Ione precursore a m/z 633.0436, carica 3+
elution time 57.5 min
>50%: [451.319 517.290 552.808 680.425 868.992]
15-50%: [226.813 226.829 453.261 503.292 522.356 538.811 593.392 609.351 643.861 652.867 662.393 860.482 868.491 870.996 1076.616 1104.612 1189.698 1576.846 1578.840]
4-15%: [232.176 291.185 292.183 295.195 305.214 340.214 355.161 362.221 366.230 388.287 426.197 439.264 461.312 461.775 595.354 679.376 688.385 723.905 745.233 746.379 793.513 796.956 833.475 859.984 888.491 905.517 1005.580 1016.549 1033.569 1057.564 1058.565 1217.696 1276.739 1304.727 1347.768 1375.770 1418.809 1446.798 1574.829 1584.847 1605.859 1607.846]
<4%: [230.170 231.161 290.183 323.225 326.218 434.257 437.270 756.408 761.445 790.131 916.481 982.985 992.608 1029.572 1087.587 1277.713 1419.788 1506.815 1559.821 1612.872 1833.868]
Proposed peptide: (tmtpro)-RFAPEQAISAAK(tmtpro)
Reliability: 99%
Other candidates: none found
Mods: a TMTpro tag on the N-terminus and a TMTpro tag on K12
Elemental formula: C73[13C]14H143N19[15N]4O23
Monoisotopic mass: 1896.1078 Da
Mass error: +0.6 ppm
Fragment ions: 231.161 b1++, 305.214 cleaved tag, 340.214 b3++, 355.161 PEQ internal, 426.197 APEQ internal, 451.319 y1, 453.261 b5++, 461.312 b1, 517.290 b6++, 522.356 y2, 552.808 b7++, 593.392 y3, 609.351 b8++, 643.861 b9-H2O++, 652.867 b9++, 662.393 b3-NH3, 679.376 b10-H2O++, 680.425 y4, 688.385 b10++, 723.905 b11++, 793.513 y5, 888.491 b5-NH3, 905.517 b5, 992.608 y7, 1005.580 a6, 1016.549 b6-NH3, 1033.569 b6, 1076.616 a7, 1087.587 b7-NH3, 1104.612 b7, 1189.698 a8, 1217.696 b8, 1276.739 a9, 1304.727 b9, 1347.768 a10, 1375.770 b10, 1418.809 a11, 1419.788 y11-NH3, 1446.798 b11

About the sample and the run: The protein sample was treated with trypsin for digestion. MS/MS acquired on Orbitrap Fusion Lumos.